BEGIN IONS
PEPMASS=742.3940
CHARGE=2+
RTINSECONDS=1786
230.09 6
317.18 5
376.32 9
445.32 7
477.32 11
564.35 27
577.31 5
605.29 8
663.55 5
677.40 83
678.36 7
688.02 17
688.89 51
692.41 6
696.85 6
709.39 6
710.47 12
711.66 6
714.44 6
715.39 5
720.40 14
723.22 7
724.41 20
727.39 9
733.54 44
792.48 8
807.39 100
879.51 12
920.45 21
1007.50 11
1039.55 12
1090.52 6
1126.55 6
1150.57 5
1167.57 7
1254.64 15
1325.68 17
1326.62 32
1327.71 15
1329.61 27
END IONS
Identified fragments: 376.32 is y1 +K(tmt), 477.32 is y2 +T, 564.35 is y3 +S, 677.40 is y4 +I, 792.48 is y5 +D, 879.51 is y6 +S, 1039.55 is y7 +C(cam), 1167.57 is y8 +Q, 317.18 is b1 +(tmt)-S, 445.32 is b2 +Q, 605.29 is b3 +C(cam), 692.41 is b4 +S, 807.39 is b5 +D, 920.45 is b6 +I, 1007.50 is b7 +S, 1150.57 is y8-NH3, 1090.52 is b8-H2O, 577.31 is a3, 733.54 is precursor-H2O²⁺, 678.36 is y4 13C
Peptide candidates:
1) (tmt)-SQC(cam)SDISTK(tmt): secure, 99%
Elemental formula: C55[13C]8H108N14[15N]2O22S
Calculated mass: 1482.7754 Da
Explained intensity: 58%
Cleavages seen: 8 of 8
From protein: RNA-binding protein RO60 (RO60, P10155)
Precursor neutral mass: 1482.773 Da

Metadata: The sample was prepared from Homo sapiens. Conditions of this sample: fraction: 17. Protease for the digest: trypsin. Acquisition details: instrument Orbitrap Fusion Lumos, fragmentation CID. Fragments were measured at unit resolution, so match them within 0.5 m/z.